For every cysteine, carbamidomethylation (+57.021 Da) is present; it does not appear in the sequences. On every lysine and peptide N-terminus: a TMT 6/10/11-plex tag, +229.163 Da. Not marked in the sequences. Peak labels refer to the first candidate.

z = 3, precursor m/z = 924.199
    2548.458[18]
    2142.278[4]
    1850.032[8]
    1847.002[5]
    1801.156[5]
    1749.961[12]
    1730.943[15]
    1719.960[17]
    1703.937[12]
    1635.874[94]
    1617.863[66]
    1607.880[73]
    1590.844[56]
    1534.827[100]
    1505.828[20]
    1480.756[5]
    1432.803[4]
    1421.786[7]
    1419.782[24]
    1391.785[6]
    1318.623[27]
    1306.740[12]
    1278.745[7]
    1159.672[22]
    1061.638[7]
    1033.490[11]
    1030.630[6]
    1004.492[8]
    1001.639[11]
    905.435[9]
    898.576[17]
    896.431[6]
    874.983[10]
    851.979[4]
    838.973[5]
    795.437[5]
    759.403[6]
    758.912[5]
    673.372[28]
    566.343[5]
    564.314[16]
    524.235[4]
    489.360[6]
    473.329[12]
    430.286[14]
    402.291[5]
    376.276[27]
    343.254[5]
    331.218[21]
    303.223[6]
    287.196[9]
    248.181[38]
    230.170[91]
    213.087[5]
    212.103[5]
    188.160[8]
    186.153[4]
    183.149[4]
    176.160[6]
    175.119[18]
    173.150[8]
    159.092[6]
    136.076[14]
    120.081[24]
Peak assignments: {"120.08": "immonium F", "136.08": "immonium Y", "175.12": "y1", "230.17": "whole tag", "564.31": "y4", "898.58": "b4-CH4SO", "905.44": "y7", "1061.64": "b5-CH4SO", "1432.80": "y10", "1801.16": "b10-CH4SO", "2142.28": "b13-CH4SO"}
Proposed sequence: M(+15.99)KLDYVLGLKPEDFLER picked at isotope +1 - 65%; alternatively other - 35%

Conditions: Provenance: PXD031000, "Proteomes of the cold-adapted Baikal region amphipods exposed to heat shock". Experimental condition: organism: Gammarus lacustris; material: whole body; mixed conditions: heat shock (24.6 °C, 24 h), control 6 °C before and after exposition, pooled reference. The peptides result from digestion with trypsin. Acquisition was done on Q Exactive. Processing: isotope clusters collapsed and converted to charge 1; other peaks left as measured.